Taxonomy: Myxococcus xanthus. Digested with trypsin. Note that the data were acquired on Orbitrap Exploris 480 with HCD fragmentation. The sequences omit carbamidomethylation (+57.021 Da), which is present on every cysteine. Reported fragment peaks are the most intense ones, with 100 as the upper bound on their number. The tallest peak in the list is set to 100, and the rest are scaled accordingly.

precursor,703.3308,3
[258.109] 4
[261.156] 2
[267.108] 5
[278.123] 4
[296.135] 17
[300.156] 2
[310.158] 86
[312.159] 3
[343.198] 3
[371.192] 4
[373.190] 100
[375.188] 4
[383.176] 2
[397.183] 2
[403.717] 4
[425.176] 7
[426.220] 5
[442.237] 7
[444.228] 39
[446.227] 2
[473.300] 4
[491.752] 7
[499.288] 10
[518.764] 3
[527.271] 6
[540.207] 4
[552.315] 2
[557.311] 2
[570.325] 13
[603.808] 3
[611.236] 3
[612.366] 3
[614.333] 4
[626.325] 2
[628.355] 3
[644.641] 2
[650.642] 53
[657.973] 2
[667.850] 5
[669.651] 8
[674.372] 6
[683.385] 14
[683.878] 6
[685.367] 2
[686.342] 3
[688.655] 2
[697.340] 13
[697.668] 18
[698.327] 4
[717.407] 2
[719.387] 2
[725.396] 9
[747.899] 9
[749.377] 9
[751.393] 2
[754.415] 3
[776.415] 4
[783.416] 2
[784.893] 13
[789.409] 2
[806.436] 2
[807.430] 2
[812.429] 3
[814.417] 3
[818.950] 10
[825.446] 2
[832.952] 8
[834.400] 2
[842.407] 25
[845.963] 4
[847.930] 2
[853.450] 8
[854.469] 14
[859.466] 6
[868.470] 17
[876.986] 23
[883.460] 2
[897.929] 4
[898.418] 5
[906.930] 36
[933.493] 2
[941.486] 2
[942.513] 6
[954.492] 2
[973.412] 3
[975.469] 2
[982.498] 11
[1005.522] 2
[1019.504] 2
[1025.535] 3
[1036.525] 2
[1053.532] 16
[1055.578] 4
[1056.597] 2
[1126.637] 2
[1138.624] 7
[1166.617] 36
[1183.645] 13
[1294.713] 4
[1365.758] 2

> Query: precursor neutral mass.
In daltons, 2106.971, from (m/z − 1.00728) × 3.

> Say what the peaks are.
473.300: y4+; 806.436: y7+; 403.717: y7++; 1036.525: y9+; 518.764: y9++; 603.808: y11++; 667.850: y12++; 749.377: y13++; 784.893: y14++; 842.407: y15++; 906.930: y16++; 975.469: y17++; 650.642: y17+++; 669.651: y18+++; 296.135: b3+; 425.176: b4+; 540.207: b5+; 611.236: b6+; 973.412: b9+; 789.409: y7-NH3+; 1019.504: y9-NH3+; 897.929: y16-H2O++; 898.418: y16-NH3++; 278.123: b3-H2O+; 397.183: a4+; 697.340: prec-H2O+++; 697.668: prec-NH3+++; 258.109: int DAA

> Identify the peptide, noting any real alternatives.
TGHEDAYQAVTEAFDAARR
Match probability: 99%